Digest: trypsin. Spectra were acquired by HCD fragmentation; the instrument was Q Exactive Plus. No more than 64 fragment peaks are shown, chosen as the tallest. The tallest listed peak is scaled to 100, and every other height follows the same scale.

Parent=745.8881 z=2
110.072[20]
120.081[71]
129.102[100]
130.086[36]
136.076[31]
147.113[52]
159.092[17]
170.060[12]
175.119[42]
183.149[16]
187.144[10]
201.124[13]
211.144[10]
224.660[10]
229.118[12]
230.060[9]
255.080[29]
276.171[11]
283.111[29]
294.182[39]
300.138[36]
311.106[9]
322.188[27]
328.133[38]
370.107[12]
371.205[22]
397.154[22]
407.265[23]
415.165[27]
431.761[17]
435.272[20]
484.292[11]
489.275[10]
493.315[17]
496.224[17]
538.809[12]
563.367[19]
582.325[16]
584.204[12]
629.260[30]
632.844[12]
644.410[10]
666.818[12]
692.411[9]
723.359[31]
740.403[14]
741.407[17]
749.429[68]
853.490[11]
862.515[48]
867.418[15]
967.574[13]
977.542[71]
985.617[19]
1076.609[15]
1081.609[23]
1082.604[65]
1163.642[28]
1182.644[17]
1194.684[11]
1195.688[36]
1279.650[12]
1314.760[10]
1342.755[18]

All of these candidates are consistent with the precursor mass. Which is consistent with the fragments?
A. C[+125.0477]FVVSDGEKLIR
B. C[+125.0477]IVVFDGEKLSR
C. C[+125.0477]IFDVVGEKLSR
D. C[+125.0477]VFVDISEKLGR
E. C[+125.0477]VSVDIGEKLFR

Best fit: E

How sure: very high
Assigned peaks: y_1 175.119, y_2 322.188, y_3 435.272, y_4 563.367, y_5 692.411, y_6 749.429, y_7 862.515, y_7++ 431.761, y_8 977.542, y_8++ 489.275, y_9 1076.609, y_9++ 538.809, y_10 1163.642, y_10++ 582.325, b_2 328.133, b_3 415.165, b_5 629.260, b_3-H2O 397.154, b_4-H2O 496.224, a_2 300.138, int(DI-CO) 201.124, int(DI) 229.118, Imm-F 120.081
Likely also present: RVDQLQLIDLFK/2 at m/z 744.43, with y_1 147.113, y_2 294.182, b_3 371.205, y_3 407.265, b_6 740.403, b_7 853.490, b_10 1194.684